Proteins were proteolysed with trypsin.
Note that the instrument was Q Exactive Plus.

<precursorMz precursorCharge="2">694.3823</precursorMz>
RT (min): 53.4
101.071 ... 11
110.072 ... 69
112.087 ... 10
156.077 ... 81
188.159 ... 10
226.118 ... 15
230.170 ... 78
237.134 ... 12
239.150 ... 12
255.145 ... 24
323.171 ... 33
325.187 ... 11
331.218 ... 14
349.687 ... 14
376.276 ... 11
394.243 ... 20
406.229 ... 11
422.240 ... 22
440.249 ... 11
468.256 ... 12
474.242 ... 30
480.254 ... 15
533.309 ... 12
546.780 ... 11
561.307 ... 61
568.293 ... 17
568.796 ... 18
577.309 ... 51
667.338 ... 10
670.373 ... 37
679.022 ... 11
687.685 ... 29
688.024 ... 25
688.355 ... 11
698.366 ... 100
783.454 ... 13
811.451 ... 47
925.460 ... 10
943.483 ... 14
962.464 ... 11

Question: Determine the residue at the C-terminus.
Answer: H (histidine).

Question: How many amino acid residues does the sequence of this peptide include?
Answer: Peptide length = 10 residues.

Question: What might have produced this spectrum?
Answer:
1) [TMT6plex]-TTEHIPPQVH | 99%

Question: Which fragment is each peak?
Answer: y1 (156.077); y2 (255.145); y4 (480.254); y5 (577.309); b1 (331.218); b3 (561.307); b4 (698.366); b5 (811.451); b5^2+ (406.229); y2-H2O (237.134); a3 (533.309); a4 (670.373); a5 (783.454); internal PQ (226.118); internal PPQ (323.171); internal PQV (325.187); internal PPQV (422.240); Imm-Q (101.071); Imm-H (110.072); tag ion (230.170)